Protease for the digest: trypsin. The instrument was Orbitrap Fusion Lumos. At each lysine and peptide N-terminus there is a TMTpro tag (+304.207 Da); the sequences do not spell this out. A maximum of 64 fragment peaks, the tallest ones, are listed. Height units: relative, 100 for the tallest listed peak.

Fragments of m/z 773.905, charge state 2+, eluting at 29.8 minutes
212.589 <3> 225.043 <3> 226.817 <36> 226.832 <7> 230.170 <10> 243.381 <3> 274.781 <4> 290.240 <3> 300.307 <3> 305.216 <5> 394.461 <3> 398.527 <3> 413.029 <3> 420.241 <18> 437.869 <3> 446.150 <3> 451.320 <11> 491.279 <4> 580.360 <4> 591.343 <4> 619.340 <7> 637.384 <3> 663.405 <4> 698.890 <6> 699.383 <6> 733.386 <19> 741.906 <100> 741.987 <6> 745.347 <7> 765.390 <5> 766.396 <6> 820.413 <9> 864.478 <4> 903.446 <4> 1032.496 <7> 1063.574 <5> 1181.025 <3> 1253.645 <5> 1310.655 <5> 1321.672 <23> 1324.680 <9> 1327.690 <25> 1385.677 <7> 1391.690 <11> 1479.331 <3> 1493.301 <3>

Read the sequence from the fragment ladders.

With a charge of 2+, the precursor at m/z 773.905 amounts to 1545.795 Da as a neutral molecule.

b ladder from the N-terminus, baseline proton = 1.007:
b1 420.241: +419.234 = D with the terminal +304.21
b2 491.279: +71.038 = A
b3 619.340: +128.061 = Q
b4 733.386: +114.046 = N
b5 820.413: +87.027 = S
How far from the last b ion to MH+ minus water? 708.38 = an unread stretch

Combined: DAQNS<708.38>. These steps give only the mass of each gap.

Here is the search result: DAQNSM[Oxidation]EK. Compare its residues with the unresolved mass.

708.38 Da is M[Oxidation]EK[TMTpro], whose residues add up to 708.380.
Its calculated mass is 1545.795 Da, and the precursor gives 1545.795.

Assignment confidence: 0.99
Peak annotations: 741.91: p-64(2+), 733.39: b(4), 420.24: b(1), 451.32: y(1), 820.41: b(5), 619.34: b(3), 1032.50: b(7)-64, 305.22: tag ion, 765.39: p-17(2+), 1063.57: y(7)-64, 903.45: b(6)-64, 491.28: b(2), 864.48: y(5)-64, 580.36: y(2), 591.34: a(3), 663.41: y(3)-64